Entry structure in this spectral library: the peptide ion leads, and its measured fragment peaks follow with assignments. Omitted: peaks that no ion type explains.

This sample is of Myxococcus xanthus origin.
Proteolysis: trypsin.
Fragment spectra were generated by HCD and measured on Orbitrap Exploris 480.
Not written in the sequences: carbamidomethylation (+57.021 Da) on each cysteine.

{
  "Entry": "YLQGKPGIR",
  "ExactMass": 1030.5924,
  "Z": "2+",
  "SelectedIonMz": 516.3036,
  "peakList": [[277.155, 24, "b2"], [369.719, 48, "y7-NH3++"], [378.230, 31, "y7++"], [434.772, 32, "y8++"], [442.278, 60, "y4"], [627.394, 66, "y6"], [755.453, 100, "y7"]]
}
How sure: very strong, 99%

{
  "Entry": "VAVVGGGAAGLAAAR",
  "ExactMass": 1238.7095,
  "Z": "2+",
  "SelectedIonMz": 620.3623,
  "peakList": [[256.165, 2, "internal VVG"], [270.181, 46, "b3"], [317.193, 3, "y3"], [327.203, 7, "internal AVVG"], [341.254, 7, "a4"], [369.250, 5, "b4"], [388.230, 5, "y4"], [398.277, 2, "a5"], [426.271, 2, "b5"], [436.242, 2, "y11++"], [485.774, 6, "y12++"], [501.315, 2, "y5"], [535.314, 1, "y13++"], [558.336, 13, "y6"], [611.347, 3, "b8"], [629.372, 15, "y7"], [700.409, 6, "y8"], [757.431, 11, "y9"], [814.451, 27, "y10"], [871.473, 100, "y11"], [970.542, 44, "y12"]]
}
How sure: very strong, 99%

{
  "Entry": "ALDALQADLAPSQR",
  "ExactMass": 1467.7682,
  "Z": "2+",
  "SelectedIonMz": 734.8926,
  "peakList": [[300.155, 67, "b3"], [313.187, 6, "internal ALQ"], [315.131, 3, "internal QAD"], [343.196, 11, "a4"], [371.192, 66, "b4"], [384.223, 3, "internal ALQA"], [390.208, 3, "y3"], [413.241, 5, "internal LDAL"], [428.214, 8, "internal DALQ"], [456.282, 16, "a5"], [470.239, 6, "y4-NH3"], [484.276, 22, "b5"], [487.262, 95, "y4"], [541.288, 5, "y10-NH3++"], [558.299, 46, "y5"], [594.322, 3, "b6-H2O"], [612.334, 8, "b6"], [671.385, 37, "y6"], [683.373, 9, "b7"], [786.411, 51, "y7"], [798.398, 10, "b8"], [857.448, 91, "y8"], [911.480, 5, "b9"], [967.490, 6, "y9-H2O"], [968.481, 16, "y9-NH3"], [985.505, 100, "y9"], [1098.589, 30, "y10"], [1169.621, 10, "y11"], [1284.657, 14, "y12"]]
}
How sure: very strong, 99%

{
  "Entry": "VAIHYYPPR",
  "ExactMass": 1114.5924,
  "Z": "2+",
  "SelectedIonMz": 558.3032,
  "peakList": [[251.150, 13, "internal IH"], [255.145, 4, "y2-NH3"], [272.172, 6, "y2"], [273.135, 7, "internal HY-CO"], [284.198, 2, "b3"], [301.129, 13, "internal HY"], [322.186, 5, "internal AIH"], [351.215, 2, "y3-H2O"], [352.198, 8, "y3-NH3"], [369.224, 34, "y3"], [393.260, 13, "a4"], [414.214, 4, "internal IHY"], [416.708, 100, "y6++"], [421.256, 17, "b4"], [464.189, 4, "internal HYY"], [473.251, 22, "y7++"], [485.250, 2, "internal AIHY"], [508.769, 17, "y8++"], [515.261, 2, "y4-NH3"], [532.288, 50, "y4"], [549.297, 3, "parent-H2O++"], [556.324, 5, "a5"], [584.319, 10, "b5"], [695.351, 96, "y5"], [747.383, 8, "b6"], [815.386, 2, "y6-NH3"], [832.409, 48, "y6"], [1016.523, 4, "y8"]]
}
How sure: very strong, 99%